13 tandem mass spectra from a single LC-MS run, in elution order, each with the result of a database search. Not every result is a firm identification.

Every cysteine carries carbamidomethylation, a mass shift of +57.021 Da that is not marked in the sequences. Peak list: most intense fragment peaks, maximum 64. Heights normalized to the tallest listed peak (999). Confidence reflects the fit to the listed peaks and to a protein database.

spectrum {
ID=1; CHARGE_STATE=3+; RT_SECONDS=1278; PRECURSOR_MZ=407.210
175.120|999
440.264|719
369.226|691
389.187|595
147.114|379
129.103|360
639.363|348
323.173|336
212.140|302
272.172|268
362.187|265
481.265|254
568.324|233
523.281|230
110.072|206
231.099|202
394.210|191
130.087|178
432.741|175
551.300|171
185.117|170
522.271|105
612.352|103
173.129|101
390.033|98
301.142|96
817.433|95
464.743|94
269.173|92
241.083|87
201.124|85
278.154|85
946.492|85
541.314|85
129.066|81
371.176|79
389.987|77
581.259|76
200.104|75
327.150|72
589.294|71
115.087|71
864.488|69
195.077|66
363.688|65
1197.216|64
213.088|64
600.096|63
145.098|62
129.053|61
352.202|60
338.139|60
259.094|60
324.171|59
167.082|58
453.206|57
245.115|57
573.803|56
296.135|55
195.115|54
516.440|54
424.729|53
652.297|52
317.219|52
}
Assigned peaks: y1 +R at 175.120, y2 +P at 272.172, y3 +P at 369.226, y3^2 at 185.117, y4 +A at 440.264, y5 +Q at 568.324, y6 +A at 639.363, y8^2 +PQ at 432.741, y9^2 +P at 481.265, b2 +EE at 259.094, b5 +PPQ at 581.259, b6 +A at 652.297, y3-17 at 352.202, y5-17 at 551.300, b2-18 at 241.083, b3-18 at 338.139, a2 at 231.099, int PP at 195.115, int QA at 200.104, int PPQ at 323.173, int PPQA at 394.210, int PPQAQ at 522.271
Possible identities:
1. EEPPQAQAPPR (prob. 99%)
Formula: C52H82N16O18
Explained intensity: 52%
Observed mass: 1218.608 Da

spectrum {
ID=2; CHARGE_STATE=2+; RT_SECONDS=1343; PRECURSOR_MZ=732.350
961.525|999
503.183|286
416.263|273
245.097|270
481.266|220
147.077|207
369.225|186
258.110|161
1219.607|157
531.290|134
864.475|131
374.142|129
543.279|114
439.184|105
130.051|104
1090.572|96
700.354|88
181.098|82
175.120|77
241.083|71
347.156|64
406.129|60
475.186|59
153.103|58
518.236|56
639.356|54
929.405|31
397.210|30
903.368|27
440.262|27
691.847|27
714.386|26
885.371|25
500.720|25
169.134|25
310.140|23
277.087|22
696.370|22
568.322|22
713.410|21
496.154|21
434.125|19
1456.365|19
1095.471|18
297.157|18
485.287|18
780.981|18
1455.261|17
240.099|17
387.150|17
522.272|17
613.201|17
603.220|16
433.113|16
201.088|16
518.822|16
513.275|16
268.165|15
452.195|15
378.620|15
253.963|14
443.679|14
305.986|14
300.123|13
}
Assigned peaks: y1 +R at 175.120, y3 +PP at 369.225, y4 +A at 440.262, y5 +Q at 568.322, y6 +A at 639.356, y8 +PQ at 864.475, y9 +P at 961.525, y9^2 at 481.266, y10 +E at 1090.572, y11 +E at 1219.607, b2 +PM[+15.9949] at 245.097, b3 +E at 374.142, b4 +E at 503.183, b10 at 1095.471, b2-64 at 181.098, b3-64 at 310.140, b4-64 at 439.184, a4 at 475.186, precursor-64^2 at 700.354, int M[+15.9949]E at 277.087, int PQA at 297.157, int M[+15.9949]EE at 406.129, int PPQAQ at 522.272
Possible identities:
1. PM[+15.9949]EEPPQAQAPPR (prob. 90%)
Formula: C62H98N18O21S
Explained intensity: 63%
Observed mass: 1462.685 Da

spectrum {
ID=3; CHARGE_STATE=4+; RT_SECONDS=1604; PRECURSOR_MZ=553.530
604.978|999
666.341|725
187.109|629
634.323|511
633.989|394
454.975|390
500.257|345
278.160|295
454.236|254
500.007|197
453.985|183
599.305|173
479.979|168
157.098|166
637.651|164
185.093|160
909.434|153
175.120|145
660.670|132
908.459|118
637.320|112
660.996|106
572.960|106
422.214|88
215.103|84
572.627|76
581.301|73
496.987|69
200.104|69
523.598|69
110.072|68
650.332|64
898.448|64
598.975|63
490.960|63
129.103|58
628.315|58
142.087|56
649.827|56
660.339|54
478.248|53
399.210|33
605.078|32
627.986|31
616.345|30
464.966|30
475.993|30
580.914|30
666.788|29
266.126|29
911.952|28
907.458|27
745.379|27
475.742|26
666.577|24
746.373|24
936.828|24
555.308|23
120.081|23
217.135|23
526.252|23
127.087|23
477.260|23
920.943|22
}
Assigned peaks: y1 +R at 175.120, y4 +SHR at 555.308, y4^2 at 278.160, y10^2 at 581.301, y14^3 at 572.627, y15^3 +P at 604.978, y16^3 +S at 633.989, y16^4 at 475.742, y17^3 +P at 666.341, y17^4 at 500.007, b2 +DV at 215.103, y15-17^2 at 898.448, a2 at 187.109, int PS-28 at 157.098, int PS at 185.093, Imm-H at 110.072, Imm-F at 120.081, y16^4 M+1 at 475.993, y17^4 M+1 at 500.257, y14^3 M+1 at 572.960, y16^3 M+1 at 634.323
Possible identities:
1. DVPSPFNHRPGSHLDSHRR (prob. 90%)
Formula: C94H143N35O28
Explained intensity: 61%
Observed mass: 2210.091 Da

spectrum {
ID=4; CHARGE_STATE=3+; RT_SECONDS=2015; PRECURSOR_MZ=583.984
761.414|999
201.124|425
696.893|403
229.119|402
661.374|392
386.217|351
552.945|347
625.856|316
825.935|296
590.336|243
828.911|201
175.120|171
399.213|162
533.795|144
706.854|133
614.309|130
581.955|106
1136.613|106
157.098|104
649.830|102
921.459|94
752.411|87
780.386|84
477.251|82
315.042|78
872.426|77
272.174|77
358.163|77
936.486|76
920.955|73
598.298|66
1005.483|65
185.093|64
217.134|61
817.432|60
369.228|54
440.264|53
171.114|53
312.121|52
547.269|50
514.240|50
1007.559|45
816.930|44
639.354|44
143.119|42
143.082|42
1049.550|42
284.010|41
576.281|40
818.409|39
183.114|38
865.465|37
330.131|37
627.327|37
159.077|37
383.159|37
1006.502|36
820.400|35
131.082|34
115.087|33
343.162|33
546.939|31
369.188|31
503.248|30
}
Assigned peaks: y1 +R at 175.120, y2 +P at 272.174, y3 +N at 386.217, y5 +PD at 598.298, y8^2 +AQR at 477.251, y9^2 +I at 533.795, y10^2 +I at 590.336, y11^2 +A at 625.856, y12^2 +A at 661.374, y13^2 +A at 696.893, y14^2 +E at 761.414, y15^2 +E at 825.935, b2 +VE at 229.119, b3 +E at 358.163, y3-17 at 369.188, y9-17 at 1049.550, y14-18^2 at 752.411, y15-18^2 at 816.930, a2 at 201.124, int AA-28 at 115.087, int AA at 143.082, int EEA-18 at 312.121, int EEA at 330.131, int EAAA at 343.162, y15-18^2 M+1 at 817.432
Possible identities:
1. VEEAAAIIAQRPDNPR (prob. 99%)
Formula: C74H124N24O25
Explained intensity: 63%
Observed mass: 1748.930 Da

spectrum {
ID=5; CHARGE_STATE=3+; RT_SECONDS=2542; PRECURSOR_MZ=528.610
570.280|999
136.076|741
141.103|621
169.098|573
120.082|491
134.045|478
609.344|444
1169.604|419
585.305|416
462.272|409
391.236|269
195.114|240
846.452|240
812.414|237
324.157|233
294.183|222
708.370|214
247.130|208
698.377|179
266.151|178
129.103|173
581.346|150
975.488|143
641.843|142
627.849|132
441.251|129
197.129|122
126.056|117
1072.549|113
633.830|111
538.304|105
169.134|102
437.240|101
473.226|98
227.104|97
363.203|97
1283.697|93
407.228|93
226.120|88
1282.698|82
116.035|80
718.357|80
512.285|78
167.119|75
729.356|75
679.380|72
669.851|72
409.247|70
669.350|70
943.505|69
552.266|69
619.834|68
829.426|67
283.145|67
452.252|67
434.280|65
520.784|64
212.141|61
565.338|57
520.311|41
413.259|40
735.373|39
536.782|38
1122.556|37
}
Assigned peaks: y1 +D at 134.045, y2 +I at 247.130, y4 +PE at 473.226, y5 +P at 570.280, y6 +K at 698.377, y7 +N at 812.414, y8 +Y at 975.488, y9 +F at 1122.556, y12^2 +PPV at 708.370, b2 +AP at 169.098, b3 +P at 266.151, b4 +P at 363.203, b5 +V at 462.272, b6 +F at 609.344, b12^2 at 669.350, y1-18 at 116.035, y5-18 at 552.266, a2 at 141.103, a5 at 434.280, a6 at 581.346, int PP-28 at 167.119, int PV-28 at 169.134, int PP at 195.114, int PV at 197.129, int PE at 227.104, int PPV at 294.183, int PPE at 324.157, int PPPV at 391.236, int PPEI at 437.240, int PPVF at 441.251, int KPPE at 452.252, int PPPVF at 538.304, int PPVFYN at 718.357, Imm-F at 120.082, Imm-Y at 136.076, b12^2 M+1 at 669.851
Possible identities:
1. APPPVFYNKPPEID (prob. 99%)
Formula: C76H110N16O21
Explained intensity: 73%
Observed mass: 1582.808 Da

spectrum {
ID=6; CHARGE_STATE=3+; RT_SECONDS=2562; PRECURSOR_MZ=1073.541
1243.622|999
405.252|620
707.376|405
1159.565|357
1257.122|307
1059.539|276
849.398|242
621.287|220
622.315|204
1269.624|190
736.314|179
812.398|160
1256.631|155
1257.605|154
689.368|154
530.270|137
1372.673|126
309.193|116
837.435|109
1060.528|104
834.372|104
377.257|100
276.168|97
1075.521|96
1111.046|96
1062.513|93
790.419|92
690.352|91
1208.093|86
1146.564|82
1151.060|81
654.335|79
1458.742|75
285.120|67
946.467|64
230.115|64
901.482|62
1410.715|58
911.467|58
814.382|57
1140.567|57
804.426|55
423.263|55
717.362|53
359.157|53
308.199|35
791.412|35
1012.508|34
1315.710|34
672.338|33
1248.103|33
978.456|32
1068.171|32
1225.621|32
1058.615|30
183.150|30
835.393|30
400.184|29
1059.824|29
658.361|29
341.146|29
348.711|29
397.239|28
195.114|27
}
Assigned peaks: y2 +TR at 276.168, y5 +SEE at 621.287, y6 +D at 736.314, y7 +L at 849.398, y9 +PI at 1059.539, y9^2 at 530.270, y10 +S at 1146.564, y11 +P at 1243.622, y11^2 at 622.315, y12 +E at 1372.673, y19^2 at 1062.513, y20^2 +P at 1111.046, y21^2 +P at 1159.565, y22^2 +P at 1208.093, y23^2 +P at 1256.631, y27^2 at 1458.742, b4 at 400.184, b7 +PPL at 707.376, b8 +P at 804.426, b9 +P at 901.482, y11-18 at 1225.621, y21-17^2 at 1151.060, y23-17^2 at 1248.103, b3-18 at 285.120, b7-18 at 689.368, b7-17 at 690.352, int PP at 195.114, int TQ at 230.115, int PPL at 308.199, int QET-18 at 341.146, int QET at 359.157, int PPPL at 405.252, y23^2 M+1 at 1257.122
Possible identities:
1. SSQPPPLPPPPPPAQETQEPSPILDSEETR (prob. 99%)
Formula: C141H220N36O50
Explained intensity: 72%
Observed mass: 3217.601 Da

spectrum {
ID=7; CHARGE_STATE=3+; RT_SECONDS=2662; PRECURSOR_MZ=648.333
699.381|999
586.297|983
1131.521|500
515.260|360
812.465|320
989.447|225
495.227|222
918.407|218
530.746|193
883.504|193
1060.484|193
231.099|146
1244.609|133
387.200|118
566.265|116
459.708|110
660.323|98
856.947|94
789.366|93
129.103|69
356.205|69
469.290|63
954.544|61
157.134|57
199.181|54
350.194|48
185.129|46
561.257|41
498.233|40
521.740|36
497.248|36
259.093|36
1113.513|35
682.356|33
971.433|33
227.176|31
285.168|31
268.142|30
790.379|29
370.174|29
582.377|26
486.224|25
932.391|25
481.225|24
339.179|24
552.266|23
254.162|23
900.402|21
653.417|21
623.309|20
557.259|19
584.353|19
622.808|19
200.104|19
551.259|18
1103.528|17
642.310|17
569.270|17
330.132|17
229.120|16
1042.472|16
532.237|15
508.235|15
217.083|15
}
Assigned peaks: y2 +PD at 231.099, y3 +R at 387.200, y4 +Q at 515.260, y5 +A at 586.297, y6 +I at 699.381, y6^2 at 350.194, y7 +I at 812.465, y8 +A at 883.504, y9 +A at 954.544, b5 at 561.257, b6 +V at 660.323, b7 +E at 789.366, b8 +E at 918.407, b8^2 at 459.708, b9 +A at 989.447, b9^2 at 495.227, b10 +A at 1060.484, b10^2 at 530.746, b11 +A at 1131.521, b11^2 at 566.265, b12 +I at 1244.609, b12^2 at 622.808, b16^2 at 856.947, y3-17 at 370.174, y4-18 at 497.248, y4-17 at 498.233, y5-17 at 569.270, y6-17 at 682.356, b6-18 at 642.310, b8-18 at 900.402, b9-18 at 971.433, b9-18^2 at 486.224, b10-18 at 1042.472, b10-18^2 at 521.740, b11-18 at 1113.513, b11-18^2 at 557.259, a11 at 1103.528, int AI-28 at 157.134, int AI at 185.129, int II-28 at 199.181, int AQ at 200.104, int SE at 217.083, int II at 227.176, int EV at 229.120, int RP at 254.162, int EE at 259.093, int QR at 285.168, int EEA at 330.132, int AQR at 356.205, int IAQR at 469.290, b12^2 M+1 at 623.309
Possible identities:
1. KSESEVEEAAAIIAQRPD (prob. 99%)
Formula: C81H135N23O32
Explained intensity: 95%
Observed mass: 1941.977 Da

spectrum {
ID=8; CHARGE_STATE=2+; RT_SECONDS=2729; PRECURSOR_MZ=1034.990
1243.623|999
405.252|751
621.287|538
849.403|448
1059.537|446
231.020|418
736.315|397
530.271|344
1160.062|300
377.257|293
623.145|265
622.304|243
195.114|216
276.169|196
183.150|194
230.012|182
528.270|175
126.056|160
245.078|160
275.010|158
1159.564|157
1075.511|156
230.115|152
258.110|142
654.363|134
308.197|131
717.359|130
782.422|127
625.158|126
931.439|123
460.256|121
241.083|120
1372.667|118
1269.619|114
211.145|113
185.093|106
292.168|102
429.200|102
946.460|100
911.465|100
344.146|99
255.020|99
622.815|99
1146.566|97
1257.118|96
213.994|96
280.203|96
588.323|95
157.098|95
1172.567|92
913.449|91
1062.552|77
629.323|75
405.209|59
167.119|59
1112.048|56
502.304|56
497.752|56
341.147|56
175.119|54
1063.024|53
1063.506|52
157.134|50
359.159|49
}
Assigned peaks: y1 +R at 175.119, y2 +T at 276.169, y3 +E at 405.209, y5 +SE at 621.287, y6 +D at 736.315, y7 +L at 849.403, y9 +PI at 1059.537, y9^2 at 530.271, y10 +S at 1146.566, y11 +P at 1243.623, y12 +E at 1372.667, int QET-18 at 341.147, int QET at 359.159
Possible identities:
1. [+42.0106]-PAQETQEPSPILDSEETR (prob. 99%)
Formula: C86H137N23O36
Explained intensity: 34%
Observed mass: 2067.965 Da

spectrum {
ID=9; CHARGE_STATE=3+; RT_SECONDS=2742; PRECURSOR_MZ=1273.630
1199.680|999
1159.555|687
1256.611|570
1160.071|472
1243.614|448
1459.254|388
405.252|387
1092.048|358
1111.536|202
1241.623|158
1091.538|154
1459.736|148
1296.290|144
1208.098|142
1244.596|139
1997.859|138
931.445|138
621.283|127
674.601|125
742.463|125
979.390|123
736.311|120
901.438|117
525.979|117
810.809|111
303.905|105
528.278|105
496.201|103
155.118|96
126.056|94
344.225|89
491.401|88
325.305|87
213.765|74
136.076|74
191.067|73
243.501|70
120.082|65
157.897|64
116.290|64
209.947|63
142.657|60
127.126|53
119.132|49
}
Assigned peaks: y5 at 621.283, y6 +D at 736.311, y11 at 1243.614, y21^2 at 1159.555, y23^2 +PP at 1256.611, int PPPL at 405.252
Possible identities:
1. [+43.0058]-LDEVTSSQPPPLPPPPPPAQETQEPSPILDSEETR (prob. 60%)
2. other (prob. 40%)
Observed mass: 3817.868 Da

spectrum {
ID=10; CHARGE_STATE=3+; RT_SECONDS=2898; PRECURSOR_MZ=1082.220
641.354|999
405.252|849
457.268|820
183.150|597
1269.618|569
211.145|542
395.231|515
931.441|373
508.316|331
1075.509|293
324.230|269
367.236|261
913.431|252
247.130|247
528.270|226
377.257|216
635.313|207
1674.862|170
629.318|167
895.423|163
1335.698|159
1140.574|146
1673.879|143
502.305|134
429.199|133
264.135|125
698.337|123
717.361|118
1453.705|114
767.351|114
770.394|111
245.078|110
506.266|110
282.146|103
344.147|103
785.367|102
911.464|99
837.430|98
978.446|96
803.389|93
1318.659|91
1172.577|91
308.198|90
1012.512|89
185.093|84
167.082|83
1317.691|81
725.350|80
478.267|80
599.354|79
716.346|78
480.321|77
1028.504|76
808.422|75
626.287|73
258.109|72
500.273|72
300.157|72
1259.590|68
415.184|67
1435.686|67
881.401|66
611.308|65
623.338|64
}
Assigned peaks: y2 +LD at 247.130, y4 +PI at 457.268, y6 +PS at 641.354, y7 +E at 770.394, b3 +ALD at 300.157, b4 +E at 429.199, b5 +V at 528.270, b6 +T at 629.318, b7 +S at 716.346, b8 +S at 803.389, b9 +Q at 931.441, b10 +P at 1028.504, b13 +PPL at 1335.698, y6-18 at 623.338, b3-18 at 282.146, b6-18 at 611.308, b7-18 at 698.337, b8-18 at 785.367, b9-18 at 913.431, b13-18 at 1317.691, b13-17 at 1318.659, a5 at 500.273, int PPL at 308.198, int PIL at 324.230, int DEV at 344.147, int PSPI at 395.231, int PPPL at 405.252, int PPPLP at 502.305, int PSPIL at 508.316, int PPPLPP at 599.354
Possible identities:
1. ALDEVTSSQPPPLPPPPPPAQETQEPSPILD (prob. 90%)
Formula: C145H226N34O50
Explained intensity: 56%
Observed mass: 3243.638 Da

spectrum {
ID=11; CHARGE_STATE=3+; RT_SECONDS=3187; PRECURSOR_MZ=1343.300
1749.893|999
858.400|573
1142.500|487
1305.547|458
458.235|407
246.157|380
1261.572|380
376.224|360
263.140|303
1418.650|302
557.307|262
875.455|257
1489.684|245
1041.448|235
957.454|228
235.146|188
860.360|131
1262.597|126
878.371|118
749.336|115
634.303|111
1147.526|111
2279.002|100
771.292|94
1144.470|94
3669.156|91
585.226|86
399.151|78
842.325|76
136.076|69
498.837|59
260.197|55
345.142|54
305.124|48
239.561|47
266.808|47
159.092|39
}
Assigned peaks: y2 +LK at 260.197, y6 at 634.303, y7 +D at 749.336, y8 +E at 878.371, y9 +Y at 1041.448, y10 +T at 1142.500, y11 +Y at 1305.547, y12 +L at 1418.650, y13 +A at 1489.684, y8-18 at 860.360, int SAAD at 345.142, Imm-Y at 136.076, Imm-W at 159.092
Possible identities:
1. GHRLELLAAYEEVIREESAADWALYTYEDGSDDLK (prob. 90%)
Formula: C178H267N45O62
Explained intensity: 31%
Observed mass: 4026.878 Da

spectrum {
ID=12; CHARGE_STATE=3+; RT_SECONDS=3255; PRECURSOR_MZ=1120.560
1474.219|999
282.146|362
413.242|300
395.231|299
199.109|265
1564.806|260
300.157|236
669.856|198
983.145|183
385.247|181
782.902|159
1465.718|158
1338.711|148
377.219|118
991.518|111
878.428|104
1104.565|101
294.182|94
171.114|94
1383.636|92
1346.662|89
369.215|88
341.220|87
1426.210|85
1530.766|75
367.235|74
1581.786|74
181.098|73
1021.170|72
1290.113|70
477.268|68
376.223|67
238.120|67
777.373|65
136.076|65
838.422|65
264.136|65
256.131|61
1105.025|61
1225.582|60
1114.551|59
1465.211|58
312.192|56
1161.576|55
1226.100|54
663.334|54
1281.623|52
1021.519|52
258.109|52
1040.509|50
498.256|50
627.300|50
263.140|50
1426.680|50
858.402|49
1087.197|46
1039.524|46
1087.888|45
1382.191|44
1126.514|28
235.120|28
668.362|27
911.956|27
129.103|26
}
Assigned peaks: y3 +TQK at 376.223, y4 +T at 477.268, y6 +GE at 663.334, y7 +N at 777.373, y8 +T at 878.428, y9 +L at 991.518, y12 +PHL at 1338.711, y12^2 at 669.856, y14 +PE at 1564.806, y14^2 at 782.902, y21^2 at 1225.582, y22^2 +E at 1290.113, y23^2 +L at 1346.662, y24^2 +A at 1382.191, y26^2 +PS at 1474.219, y27^2 +L at 1530.766, b2 +TP at 199.109, b3 +T at 300.157, b4 +L at 413.242, b7 +PSA at 668.362, b10 +LEE at 1039.524, y1-18 at 129.103, y15-18^2 at 838.422, y26-18^2 at 1465.211, y26-17^2 at 1465.718, b2-18 at 181.098, b3-18 at 282.146, b4-18 at 395.231, b10-18 at 1021.519, a2 at 171.114, a4 at 385.247, precursor-18^3 at 1114.551, int PH at 235.120, int PSA-18 at 238.120, int PSA at 256.131, int EQ at 258.109, int PTL-18 at 294.182, int PTL at 312.192, int LPSA at 369.215, int PSALE at 498.256, int PSALEE at 627.300
Possible identities:
1. TPTLPSALEELEQEQEPEPHLLTNGETTQK (prob. 99%)
Formula: C144H231N37O55
Explained intensity: 77%
Observed mass: 3358.658 Da

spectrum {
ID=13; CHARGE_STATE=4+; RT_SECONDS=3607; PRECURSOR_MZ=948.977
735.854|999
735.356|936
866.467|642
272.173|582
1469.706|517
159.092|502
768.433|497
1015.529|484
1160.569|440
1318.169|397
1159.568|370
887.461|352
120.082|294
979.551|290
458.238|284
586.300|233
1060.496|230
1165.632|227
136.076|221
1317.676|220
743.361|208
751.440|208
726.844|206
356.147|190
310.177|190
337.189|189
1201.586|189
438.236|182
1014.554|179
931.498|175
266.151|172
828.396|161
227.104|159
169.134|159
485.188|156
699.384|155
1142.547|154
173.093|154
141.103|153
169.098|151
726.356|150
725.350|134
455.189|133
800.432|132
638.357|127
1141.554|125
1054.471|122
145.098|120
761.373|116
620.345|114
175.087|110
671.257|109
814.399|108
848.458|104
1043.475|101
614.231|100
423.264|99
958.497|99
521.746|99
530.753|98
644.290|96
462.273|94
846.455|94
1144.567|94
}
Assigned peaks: y2 +PR at 272.173, y4 +GE at 458.238, y5 +Q at 586.300, y6 +L at 699.384, y7 +T at 800.432, y8 +S at 887.461, y9 +A at 958.497, y10 +G at 1015.529, y11 +E at 1144.567, y12 +G at 1201.586, y15 +PGN at 1469.706, y15^2 at 735.356, y16^2 +W at 828.396, y26^2 at 1317.676, b2 +TA at 173.093, b8 at 761.373, b11 +ANN at 1060.496, b12 +V at 1159.568, y15-18^2 at 726.356, y15-17^2 at 726.844, b7-18 at 644.290, b8-18 at 743.361, b9-18 at 814.399, b11-17 at 1043.475, b12-18 at 1141.554, b12-17 at 1142.547, a2 at 145.098, int PA-28 at 141.103, int PA at 169.098, int EP at 227.104, int PPA at 266.151, int PPAA at 337.189, int PPAAT at 438.236, int PGNGE at 455.189, Imm-W at 159.092, y15^2 M+1 at 735.854, b12 M+1 at 1160.569, y26^2 M+1 at 1318.169
Possible identities:
1. TATADTTVANNVPPAATSLIDLWPGNGEGASTLQGEPR (prob. 90%)
Formula: C162H258N46O59
Explained intensity: 68%
Observed mass: 3791.879 Da

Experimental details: organism=Homo sapiens. MS2 fragmentation method: HCD.